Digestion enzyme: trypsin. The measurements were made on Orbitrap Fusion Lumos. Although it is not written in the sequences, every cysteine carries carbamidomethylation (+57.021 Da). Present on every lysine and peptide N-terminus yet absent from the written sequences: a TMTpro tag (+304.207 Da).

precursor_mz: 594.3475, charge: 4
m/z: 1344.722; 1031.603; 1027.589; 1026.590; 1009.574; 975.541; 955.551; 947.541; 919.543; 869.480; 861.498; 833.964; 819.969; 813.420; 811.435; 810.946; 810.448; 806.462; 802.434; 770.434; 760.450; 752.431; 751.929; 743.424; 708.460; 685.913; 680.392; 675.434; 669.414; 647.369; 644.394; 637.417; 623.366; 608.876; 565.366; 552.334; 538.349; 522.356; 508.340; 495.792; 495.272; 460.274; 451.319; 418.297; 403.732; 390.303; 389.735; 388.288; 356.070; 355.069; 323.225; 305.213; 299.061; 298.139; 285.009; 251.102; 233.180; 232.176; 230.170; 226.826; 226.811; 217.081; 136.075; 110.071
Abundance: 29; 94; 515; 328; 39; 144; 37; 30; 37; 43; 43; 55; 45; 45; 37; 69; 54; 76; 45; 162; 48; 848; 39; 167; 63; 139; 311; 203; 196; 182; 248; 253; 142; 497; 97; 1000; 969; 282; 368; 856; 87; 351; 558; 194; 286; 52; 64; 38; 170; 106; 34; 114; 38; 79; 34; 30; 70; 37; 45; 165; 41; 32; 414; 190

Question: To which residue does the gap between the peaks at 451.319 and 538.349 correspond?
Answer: Taking the difference yields 87.030, in agreement with serine (S), residue mass 87.032.

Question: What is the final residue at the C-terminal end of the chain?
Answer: K (lysine).

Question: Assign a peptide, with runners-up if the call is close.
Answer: QVHHIAIIATDYAVSK (confidence 0.99)

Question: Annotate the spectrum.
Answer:
mz,ion
451.319,y1
538.349,y2
637.417,y3
708.460,y4
806.462,b4
403.732,b4++
919.543,b5
460.274,b5++
495.792,b6++
552.334,b7++
608.876,b8++
644.394,b9++
752.431,b11++
833.964,b12++
869.480,b13++
685.913,b10-H2O++
743.424,b11-H2O++
217.081,int TD
110.071,Imm-H
136.075,Imm-Y
305.213,cleaved tag

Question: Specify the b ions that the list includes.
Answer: b4, b5, b6, b7, b8, b9, b11, b12 and b13.